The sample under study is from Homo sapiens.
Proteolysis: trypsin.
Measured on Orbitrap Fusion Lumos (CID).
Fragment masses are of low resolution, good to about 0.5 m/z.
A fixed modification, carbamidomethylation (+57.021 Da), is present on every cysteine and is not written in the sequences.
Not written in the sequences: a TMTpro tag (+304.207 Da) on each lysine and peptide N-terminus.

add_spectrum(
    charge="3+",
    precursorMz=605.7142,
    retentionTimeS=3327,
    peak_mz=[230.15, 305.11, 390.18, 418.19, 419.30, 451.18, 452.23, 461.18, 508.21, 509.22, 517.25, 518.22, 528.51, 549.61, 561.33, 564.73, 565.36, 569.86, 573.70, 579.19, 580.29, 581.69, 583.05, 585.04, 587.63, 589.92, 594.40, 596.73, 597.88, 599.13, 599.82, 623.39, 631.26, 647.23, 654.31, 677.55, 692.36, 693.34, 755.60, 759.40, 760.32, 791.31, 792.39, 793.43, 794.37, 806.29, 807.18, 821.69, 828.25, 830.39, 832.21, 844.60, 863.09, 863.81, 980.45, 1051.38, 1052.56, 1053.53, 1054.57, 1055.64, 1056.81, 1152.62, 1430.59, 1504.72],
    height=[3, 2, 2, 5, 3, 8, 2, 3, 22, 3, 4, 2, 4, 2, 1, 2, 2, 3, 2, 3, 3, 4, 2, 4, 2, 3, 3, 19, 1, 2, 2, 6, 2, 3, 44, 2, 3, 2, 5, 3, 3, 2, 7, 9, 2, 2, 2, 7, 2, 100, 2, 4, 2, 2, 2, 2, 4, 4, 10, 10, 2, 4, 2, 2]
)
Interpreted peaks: {"451.18": "y1", "508.21": "y2", "623.39": "y3", "528.51": "y4++", "585.04": "y5++", "461.18": "b2", "647.23": "b3", "760.32": "b4", "596.73": "b5++", "654.31": "b6++", "452.23": "y1 iso1", "509.22": "y2 iso1"}
Leading candidate: GVWLKN(deam)GK
Assignment confidence: secure
Mods: deamidation on N6
Chemical formula: C66[13C]21H142N14[15N]6O20
Matched intensity: 32%
Bond coverage: 6 of 7
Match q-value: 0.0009
Protein: Myosin-binding protein C, cardiac-type (MYBPC3, Q14896)
Order taken from the database: G1-V2